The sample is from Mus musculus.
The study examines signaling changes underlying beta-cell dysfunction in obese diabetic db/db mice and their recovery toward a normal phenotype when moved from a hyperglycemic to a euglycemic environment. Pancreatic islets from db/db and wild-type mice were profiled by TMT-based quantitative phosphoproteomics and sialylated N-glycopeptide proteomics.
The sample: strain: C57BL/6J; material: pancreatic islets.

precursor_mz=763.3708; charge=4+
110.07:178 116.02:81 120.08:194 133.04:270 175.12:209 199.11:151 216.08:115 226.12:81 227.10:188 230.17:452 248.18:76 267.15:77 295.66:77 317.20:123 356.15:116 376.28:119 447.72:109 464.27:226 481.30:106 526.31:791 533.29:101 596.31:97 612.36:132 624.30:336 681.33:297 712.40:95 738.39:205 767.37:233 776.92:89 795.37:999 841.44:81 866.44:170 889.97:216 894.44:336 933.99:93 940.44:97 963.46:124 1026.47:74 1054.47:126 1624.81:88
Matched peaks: y1 = 175.12; y4 = 526.31; y6 = 738.39; y9²⁺ = 612.36; y11²⁺ = 712.40; y12²⁺ = 776.92; y13²⁺ = 841.44; y14²⁺ = 889.97; b1 = 317.20; b2 = 464.27; b3 = 624.30; b4 = 681.33; b5 = 795.37; b6 = 894.44; b7 = 1054.47; a3 = 596.31; a5 = 767.37; a6 = 866.44; a7 = 1026.47; internal-PE-CO = 199.11; internal-PE = 227.10; internal-PEE = 356.15; imm H = 110.07; imm F = 120.08; imm C(cam) = 133.04; whole tag = 230.17
Best match: (+229.16)-SFC(+57.02)GNVC(+57.02)MSPEEAEGAK(+229.16)PN(+0.98)HTIR
Reliability: confident, 99%
PTMs: a TMT 6/10/11-plex tag on the N-terminus, carbamidomethylation on C3, carbamidomethylation on C7, a TMT 6/10/11-plex tag on K17 and deamidation on N19; Formula: C122[13C]8H206N34[15N]2O42S3; Precursor mass error: +2.6 ppm; Cleavages seen: 15 of 22; Neutral mass: 3049.454 Da; Order not shown by the fragments: M8-S9, A13-E14, G15-K17, P18-N19, H20-I22